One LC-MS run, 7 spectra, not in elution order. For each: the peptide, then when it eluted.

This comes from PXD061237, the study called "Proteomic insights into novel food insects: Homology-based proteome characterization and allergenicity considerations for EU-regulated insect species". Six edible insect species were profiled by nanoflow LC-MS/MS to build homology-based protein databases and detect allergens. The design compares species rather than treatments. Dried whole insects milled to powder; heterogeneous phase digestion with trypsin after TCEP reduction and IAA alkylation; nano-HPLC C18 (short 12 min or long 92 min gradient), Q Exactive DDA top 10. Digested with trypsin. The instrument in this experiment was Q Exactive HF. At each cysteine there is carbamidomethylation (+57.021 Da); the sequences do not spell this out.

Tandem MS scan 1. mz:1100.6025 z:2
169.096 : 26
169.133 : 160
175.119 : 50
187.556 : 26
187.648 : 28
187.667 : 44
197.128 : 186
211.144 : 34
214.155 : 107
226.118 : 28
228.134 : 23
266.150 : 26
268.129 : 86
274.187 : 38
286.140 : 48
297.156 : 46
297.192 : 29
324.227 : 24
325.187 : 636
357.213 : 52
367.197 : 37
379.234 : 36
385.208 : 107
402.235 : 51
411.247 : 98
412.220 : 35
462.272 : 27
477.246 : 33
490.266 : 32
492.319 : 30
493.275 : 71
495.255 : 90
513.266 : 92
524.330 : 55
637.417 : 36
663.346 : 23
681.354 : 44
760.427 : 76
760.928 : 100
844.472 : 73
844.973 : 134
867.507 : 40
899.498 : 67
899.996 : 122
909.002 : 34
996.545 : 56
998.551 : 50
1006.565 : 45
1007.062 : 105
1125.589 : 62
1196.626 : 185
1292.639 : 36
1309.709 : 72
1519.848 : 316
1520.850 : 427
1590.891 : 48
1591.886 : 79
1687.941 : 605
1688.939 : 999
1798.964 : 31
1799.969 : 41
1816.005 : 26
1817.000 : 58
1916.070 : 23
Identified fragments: 175.119 -> y1+; 274.187 -> y2+; 411.247 -> y3+; 524.330 -> y4+; 637.417 -> y5+; 867.507 -> y7+; 996.545 -> y8+; 1125.589 -> y9+; 1196.626 -> y10+; 1309.709 -> y11+; 1519.848 -> y13+; 760.427 -> y13++; 1590.891 -> y14+; 1687.941 -> y15+; 844.472 -> y15++; 1816.005 -> y16+; 1006.565 -> y18++; 286.140 -> b3+; 385.208 -> b4+; 513.266 -> b5+; 681.354 -> b7+; 1798.964 -> y16-NH3+; 899.498 -> y16-H2O++; 899.996 -> y16-NH3++; 268.129 -> b3-H2O+; 367.197 -> b4-H2O+; 495.255 -> b5-H2O+; 663.346 -> b7-H2O+; 357.213 -> a4+; 169.096 -> internal-PA; 169.133 -> internal-PV-CO; 197.128 -> internal-PV; 211.144 -> internal-PL; 226.118 -> internal-QP; 228.134 -> internal-VQ; 266.150 -> internal-PAP; 297.156 -> internal-QPA; 324.227 -> internal-PLI; 325.187 -> internal-PVQ; 379.234 -> internal-PAPL; 412.220 -> internal-SPVQ; 492.319 -> internal-PAPLI; 493.275 -> internal-EIIH; 760.928 -> y13++ M+1; 844.973 -> y15++ M+1; 1007.062 -> y18++ M+1; 1520.850 -> y13+ M+1; 1591.886 -> y14+ M+1; 1688.939 -> y15+ M+1; 1799.969 -> y16-NH3+ M+1
Sequence: TSPVQPAPLIAEETEIIHVR
Conf.: 0.99
Lower-ranked matches: none found
RT: 10.7 min

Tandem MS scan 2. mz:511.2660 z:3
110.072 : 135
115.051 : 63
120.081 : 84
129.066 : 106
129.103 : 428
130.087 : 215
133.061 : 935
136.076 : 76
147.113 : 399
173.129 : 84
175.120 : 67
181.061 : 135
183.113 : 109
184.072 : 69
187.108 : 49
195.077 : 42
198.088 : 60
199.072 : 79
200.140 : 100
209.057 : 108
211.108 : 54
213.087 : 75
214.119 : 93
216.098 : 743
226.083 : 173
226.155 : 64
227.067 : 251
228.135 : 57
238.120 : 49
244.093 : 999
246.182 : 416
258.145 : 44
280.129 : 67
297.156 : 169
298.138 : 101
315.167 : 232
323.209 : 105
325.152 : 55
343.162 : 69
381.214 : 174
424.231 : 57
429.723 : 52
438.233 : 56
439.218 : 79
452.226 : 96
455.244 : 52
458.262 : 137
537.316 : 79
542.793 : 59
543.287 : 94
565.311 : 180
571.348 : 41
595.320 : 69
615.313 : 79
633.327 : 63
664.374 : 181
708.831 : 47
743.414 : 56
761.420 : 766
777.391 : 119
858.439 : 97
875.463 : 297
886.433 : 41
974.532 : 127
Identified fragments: 147.113 -> y1+; 439.218 -> y3+; 664.374 -> y5+; 761.420 -> y6+; 381.214 -> y6++; 875.463 -> y7+; 438.233 -> y7++; 974.532 -> y8+; 595.320 -> y10++; 244.093 -> b2+; 343.162 -> b3+; 129.103 -> y1-H2O+; 130.087 -> y1-NH3+; 258.145 -> y2-H2O+; 211.108 -> y3-H2O++; 743.414 -> y6-H2O+; 858.439 -> y7-NH3+; 429.723 -> y7-NH3++; 542.793 -> y9-H2O++; 543.287 -> y9-NH3++; 226.083 -> b2-H2O+; 227.067 -> b2-NH3+; 325.152 -> b3-H2O+; 216.098 -> a2+; 315.167 -> a3+; 187.108 -> internal-VS; 200.140 -> internal-QV-CO; 214.119 -> internal-VN; 226.155 -> internal-PK; 228.135 -> internal-QV; 323.209 -> internal-PPK; 615.313 -> internal-PPKYE; 136.076 -> imm(Y)
Sequence: DQVSQVNPPKYEK
Conf.: 0.99
Lower-ranked matches: none found
Likely interfering peptide: LSNHLPDVK, charge 2, m/z 511.79; its peaks: 246.182 -> y2+; 452.226 -> b4+; 458.262 -> y4+; 565.311 -> b5+; 571.348 -> y5+; 777.391 -> b7+
RT: 19.0 min

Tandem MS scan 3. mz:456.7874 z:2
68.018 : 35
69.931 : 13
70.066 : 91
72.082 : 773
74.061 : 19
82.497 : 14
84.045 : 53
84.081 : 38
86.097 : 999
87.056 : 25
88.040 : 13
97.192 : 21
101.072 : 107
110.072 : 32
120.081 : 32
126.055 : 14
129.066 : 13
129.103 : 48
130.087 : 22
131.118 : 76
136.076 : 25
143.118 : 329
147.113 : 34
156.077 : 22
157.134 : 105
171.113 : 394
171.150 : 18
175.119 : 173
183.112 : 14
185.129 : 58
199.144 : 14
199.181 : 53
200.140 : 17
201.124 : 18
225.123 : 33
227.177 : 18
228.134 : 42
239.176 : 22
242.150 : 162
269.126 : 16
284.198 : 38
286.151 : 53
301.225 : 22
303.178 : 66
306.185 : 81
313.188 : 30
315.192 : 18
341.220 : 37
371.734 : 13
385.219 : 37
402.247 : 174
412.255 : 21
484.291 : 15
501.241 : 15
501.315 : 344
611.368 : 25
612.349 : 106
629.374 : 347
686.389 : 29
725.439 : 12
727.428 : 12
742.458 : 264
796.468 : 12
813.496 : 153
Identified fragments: 175.119 -> y1+; 303.178 -> y2+; 402.247 -> y3+; 501.315 -> y4+; 629.374 -> y5+; 315.192 -> y5++; 742.458 -> y6+; 371.734 -> y6++; 813.496 -> y7+; 171.113 -> b2+; 284.198 -> b3+; 412.255 -> b4+; 286.151 -> y2-NH3+; 385.219 -> y3-NH3+; 484.291 -> y4-NH3+; 612.349 -> y5-NH3+; 725.439 -> y6-NH3+; 796.468 -> y7-NH3+; 143.118 -> a2+; 157.134 -> internal-AL-CO; 171.150 -> internal-VV-CO; 185.129 -> internal-AL; 199.144 -> internal-VV; 200.140 -> internal-QV-CO; 228.134 -> internal-QV; 242.150 -> internal-LQ; 313.188 -> internal-ALQ; 341.220 -> internal-LQV; 72.082 -> imm(V); 84.045 -> imm(Q-NH3); 86.097 -> imm(L/I); 101.072 -> imm(Q)
Sequence: VALQVVQR
Conf.: 0.99
Lower-ranked matches: none found
RT: 23.1 min

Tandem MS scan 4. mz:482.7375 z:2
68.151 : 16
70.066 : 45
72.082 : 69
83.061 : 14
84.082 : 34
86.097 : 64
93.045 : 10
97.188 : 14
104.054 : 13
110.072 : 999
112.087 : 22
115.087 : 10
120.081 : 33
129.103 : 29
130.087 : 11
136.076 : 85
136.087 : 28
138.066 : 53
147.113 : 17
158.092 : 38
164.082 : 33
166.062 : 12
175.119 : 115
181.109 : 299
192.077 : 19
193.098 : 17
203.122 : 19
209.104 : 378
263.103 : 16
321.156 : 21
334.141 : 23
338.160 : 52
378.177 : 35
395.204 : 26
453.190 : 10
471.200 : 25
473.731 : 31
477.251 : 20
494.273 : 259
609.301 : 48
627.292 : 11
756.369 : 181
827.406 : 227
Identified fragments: 175.119 -> y1+; 395.204 -> y3+; 494.273 -> y4+; 609.301 -> y5+; 756.369 -> y6+; 827.406 -> y7+; 209.104 -> b2+; 471.200 -> b4+; 627.292 -> b6+; 158.092 -> y1-NH3+; 321.156 -> y2-NH3+; 378.177 -> y3-NH3+; 477.251 -> y4-NH3+; 338.160 -> b3-H2O+; 453.190 -> b4-H2O+; 181.109 -> a2+; 473.731 -> p-H2O++; 263.103 -> internal-FD; 334.141 -> internal-AFD; 72.082 -> imm(V); 110.072 -> imm(H); 112.087 -> imm(R-NH3); 120.081 -> imm(F); 136.076 -> imm(Y)
Sequence: HAFDVGYR
Conf.: 0.99
Lower-ranked matches: none found
RT: 19.2 min

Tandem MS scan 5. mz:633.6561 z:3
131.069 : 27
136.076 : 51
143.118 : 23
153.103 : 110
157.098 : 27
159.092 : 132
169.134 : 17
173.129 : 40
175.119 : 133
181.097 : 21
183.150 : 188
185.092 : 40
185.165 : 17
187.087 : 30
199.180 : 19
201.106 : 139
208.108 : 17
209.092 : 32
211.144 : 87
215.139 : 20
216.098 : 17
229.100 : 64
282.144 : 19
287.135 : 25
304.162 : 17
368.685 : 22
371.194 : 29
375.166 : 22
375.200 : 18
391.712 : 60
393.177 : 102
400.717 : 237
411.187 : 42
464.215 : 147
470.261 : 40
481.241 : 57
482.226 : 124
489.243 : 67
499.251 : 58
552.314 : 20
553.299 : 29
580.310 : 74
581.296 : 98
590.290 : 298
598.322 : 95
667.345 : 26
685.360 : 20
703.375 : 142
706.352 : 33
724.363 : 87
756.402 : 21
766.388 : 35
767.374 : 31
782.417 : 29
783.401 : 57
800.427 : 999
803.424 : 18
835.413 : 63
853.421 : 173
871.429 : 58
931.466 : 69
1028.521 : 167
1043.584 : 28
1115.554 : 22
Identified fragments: 175.119 -> y1+; 304.162 -> y2+; 375.200 -> y3+; 489.243 -> y4+; 590.290 -> y5+; 703.375 -> y6+; 800.427 -> y7+; 400.717 -> y7++; 931.466 -> y8+; 1028.521 -> y9+; 1115.554 -> y10+; 499.251 -> b5+; 598.322 -> b6+; 871.429 -> b8+; 287.135 -> y2-NH3+; 685.360 -> y6-H2O+; 782.417 -> y7-H2O+; 783.401 -> y7-NH3+; 391.712 -> y7-H2O++; 208.108 -> b2-H2O+; 209.092 -> b2-NH3+; 411.187 -> b4-NH3+; 481.241 -> b5-H2O+; 482.226 -> b5-NH3+; 580.310 -> b6-H2O+; 581.296 -> b6-NH3+; 766.388 -> b7-H2O+; 767.374 -> b7-NH3+; 853.421 -> b8-H2O+; 157.098 -> internal-SP-CO; 183.150 -> internal-PL-CO; 185.092 -> internal-SP; 201.106 -> internal-PM-CO; 211.144 -> internal-PL; 215.139 -> internal-LT; 216.098 -> internal-TN; 229.100 -> internal-PM; 371.194 -> internal-PTTA; 470.261 -> internal-PTTAV; 159.092 -> imm(W)
Sequence: QPTTAVWSPMPLTNAER
Conf.: 0.99
Lower-ranked matches: none found
RT: 40.3 min

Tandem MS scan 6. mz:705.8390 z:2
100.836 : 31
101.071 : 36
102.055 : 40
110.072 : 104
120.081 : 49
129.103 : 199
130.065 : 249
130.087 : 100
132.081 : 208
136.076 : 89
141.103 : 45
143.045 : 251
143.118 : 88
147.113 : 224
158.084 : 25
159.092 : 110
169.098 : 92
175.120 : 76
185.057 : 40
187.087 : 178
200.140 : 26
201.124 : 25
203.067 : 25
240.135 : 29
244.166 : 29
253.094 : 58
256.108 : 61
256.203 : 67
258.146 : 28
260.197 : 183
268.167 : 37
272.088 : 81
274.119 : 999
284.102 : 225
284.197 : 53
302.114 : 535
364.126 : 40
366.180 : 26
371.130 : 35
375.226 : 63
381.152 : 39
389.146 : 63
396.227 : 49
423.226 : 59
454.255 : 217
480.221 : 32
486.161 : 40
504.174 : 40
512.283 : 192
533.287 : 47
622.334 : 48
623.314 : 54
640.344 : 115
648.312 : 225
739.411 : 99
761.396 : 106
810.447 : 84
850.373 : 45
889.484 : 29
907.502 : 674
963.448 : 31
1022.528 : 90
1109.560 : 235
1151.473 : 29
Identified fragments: 147.113 -> y1+; 260.197 -> y2+; 375.226 -> y3+; 512.283 -> y4+; 640.344 -> y5+; 739.411 -> y6+; 810.447 -> y7+; 907.502 -> y8+; 454.255 -> y8++; 1022.528 -> y9+; 1109.560 -> y10+; 302.114 -> b2+; 389.146 -> b3+; 504.174 -> b4+; 1151.473 -> b10+; 129.103 -> y1-H2O+; 130.087 -> y1-NH3+; 622.334 -> y5-H2O+; 623.314 -> y5-NH3+; 889.484 -> y8-H2O+; 284.102 -> b2-H2O+; 486.161 -> b4-H2O+; 274.119 -> a2+; 141.103 -> internal-PA-CO; 169.098 -> internal-PA; 185.057 -> internal-SD-H2O; 203.067 -> internal-SD; 253.094 -> internal-HD; 268.167 -> internal-PAV; 366.180 -> internal-HDI; 381.152 -> internal-QHD; 396.227 -> internal-PAVQ; 480.221 -> internal-VQHD; 533.287 -> internal-PAVQH; 648.312 -> internal-PAVQHD; 101.071 -> imm(Q); 110.072 -> imm(H); 159.092 -> imm(W)
Sequence: DWSDPAVQHDIK
Conf.: 0.99
Lower-ranked matches: none found
RT: 25.3 min

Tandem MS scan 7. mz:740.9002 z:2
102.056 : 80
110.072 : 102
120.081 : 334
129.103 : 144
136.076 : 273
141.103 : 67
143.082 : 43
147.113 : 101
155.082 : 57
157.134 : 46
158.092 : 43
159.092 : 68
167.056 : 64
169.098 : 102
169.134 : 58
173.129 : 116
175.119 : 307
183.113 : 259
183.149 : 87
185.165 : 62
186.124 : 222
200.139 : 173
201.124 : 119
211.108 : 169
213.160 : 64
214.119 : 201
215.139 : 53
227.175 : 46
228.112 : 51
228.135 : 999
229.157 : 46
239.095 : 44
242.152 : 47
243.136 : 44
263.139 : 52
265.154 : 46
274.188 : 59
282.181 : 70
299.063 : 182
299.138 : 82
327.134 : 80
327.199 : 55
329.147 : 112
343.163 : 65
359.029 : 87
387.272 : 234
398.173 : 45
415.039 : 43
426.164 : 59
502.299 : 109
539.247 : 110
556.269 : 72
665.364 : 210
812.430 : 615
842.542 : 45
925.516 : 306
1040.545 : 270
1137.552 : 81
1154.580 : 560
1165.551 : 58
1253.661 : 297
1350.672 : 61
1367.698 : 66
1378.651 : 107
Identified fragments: 175.119 -> y1+; 274.188 -> y2+; 387.272 -> y3+; 502.299 -> y4+; 665.364 -> y5+; 812.430 -> y6+; 925.516 -> y7+; 1040.545 -> y8+; 1154.580 -> y9+; 1253.661 -> y10+; 1367.698 -> y11+; 228.135 -> b2+; 556.269 -> b5+; 158.092 -> y1-NH3+; 1137.552 -> y9-NH3+; 1350.672 -> y11-NH3+; 211.108 -> b2-NH3+; 539.247 -> b5-NH3+; 200.139 -> a2+; 185.165 -> internal-LV-CO; 186.124 -> internal-NV-CO; 213.160 -> internal-LV; 214.119 -> internal-NV; 329.147 -> internal-VND; 343.163 -> internal-NDI; 426.164 -> internal-FYD; 120.081 -> imm(F); 136.076 -> imm(Y)
Sequence: INVNDIFYDLVR
Conf.: 0.99
Lower-ranked matches: none found
RT: 56.6 min